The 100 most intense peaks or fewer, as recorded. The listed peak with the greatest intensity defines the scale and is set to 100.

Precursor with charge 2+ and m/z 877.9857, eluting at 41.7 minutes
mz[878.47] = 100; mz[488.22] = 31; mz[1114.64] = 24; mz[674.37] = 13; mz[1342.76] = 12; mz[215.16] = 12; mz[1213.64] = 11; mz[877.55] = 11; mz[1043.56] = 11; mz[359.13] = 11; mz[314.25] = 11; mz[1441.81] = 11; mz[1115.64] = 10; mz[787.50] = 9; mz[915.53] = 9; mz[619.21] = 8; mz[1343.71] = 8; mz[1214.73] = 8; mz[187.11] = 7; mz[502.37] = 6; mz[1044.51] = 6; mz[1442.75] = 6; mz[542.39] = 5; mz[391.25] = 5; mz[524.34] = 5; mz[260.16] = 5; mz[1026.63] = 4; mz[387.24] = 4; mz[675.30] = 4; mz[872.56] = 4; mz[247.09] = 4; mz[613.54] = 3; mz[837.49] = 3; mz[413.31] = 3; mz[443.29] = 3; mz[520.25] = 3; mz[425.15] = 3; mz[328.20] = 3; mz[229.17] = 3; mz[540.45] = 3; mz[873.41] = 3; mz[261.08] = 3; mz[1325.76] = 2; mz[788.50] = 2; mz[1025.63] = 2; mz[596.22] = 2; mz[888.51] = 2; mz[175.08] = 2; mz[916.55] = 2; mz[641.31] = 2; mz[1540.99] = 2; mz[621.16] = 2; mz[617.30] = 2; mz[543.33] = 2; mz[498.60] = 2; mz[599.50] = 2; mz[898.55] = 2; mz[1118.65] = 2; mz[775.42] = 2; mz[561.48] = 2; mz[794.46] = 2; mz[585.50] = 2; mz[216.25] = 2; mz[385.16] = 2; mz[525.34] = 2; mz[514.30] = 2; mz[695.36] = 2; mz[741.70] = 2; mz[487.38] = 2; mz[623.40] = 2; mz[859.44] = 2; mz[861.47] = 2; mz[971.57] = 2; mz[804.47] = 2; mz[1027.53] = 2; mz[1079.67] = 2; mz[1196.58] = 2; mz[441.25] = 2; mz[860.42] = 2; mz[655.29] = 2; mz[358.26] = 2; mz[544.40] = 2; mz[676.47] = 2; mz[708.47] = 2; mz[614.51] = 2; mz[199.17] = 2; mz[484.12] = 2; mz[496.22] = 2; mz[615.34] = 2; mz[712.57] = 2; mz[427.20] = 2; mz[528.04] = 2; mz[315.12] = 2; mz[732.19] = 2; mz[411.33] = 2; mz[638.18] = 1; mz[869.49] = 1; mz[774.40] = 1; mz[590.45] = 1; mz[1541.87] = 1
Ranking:
- TLVVEVAQQLGDDIVR | secure, 99%
Modified residues: none
Intensity explained: 46%
Bonds covered: 13 of 15
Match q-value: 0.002
Peptide ends: one end was not made by the enzyme
Order taken from the database: T1-L2, I14-V15
Peak labels:
175.08	y_1
387.24	y_3
502.37	y_4
617.30	y_5
674.37	y_6
787.50	y_7
915.53	y_8
1043.56	y_9
1114.64	y_10
1213.64	y_11
1342.76	y_12
1441.81	y_13
1540.99	y_14
215.16	b_2
314.25	b_3
413.31	b_4
542.39	b_5
641.31	b_6
898.55	y_8-17
1025.63	y_9-18
1026.63	y_9-17
1196.58	y_11-17
1325.76	y_12-17
524.34	b_5-18
623.40	b_6-18
187.11	a_2
514.30	a_5
613.54	a_6
525.34	b_5-18 M+1
543.33	b_5 M+1
675.30	y_6 M+1
788.50	y_7 M+1
916.55	y_8 M+1
1027.53	y_9-17 M+1
1044.51	y_9 M+1
1115.64	y_10 M+1
1214.73	y_11 M+1
1343.71	y_12 M+1
1442.75	y_13 M+1
1541.87	y_14 M+1

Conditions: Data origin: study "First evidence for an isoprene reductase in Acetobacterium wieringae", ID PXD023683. Sample details: organism: enrichment culture (Acetobacterium wieringae and Comamonas sp.); material: cells; medium: H2/bicarbonate minimal medium; treatment: isoprene; time: 10 days. Digestion of the proteins employed trypsin. The measurements used Orbitrap Fusion Lumos as the mass spectrometer and HCD for fragmentation. MS2 resolution: low (0.5 m/z tolerance).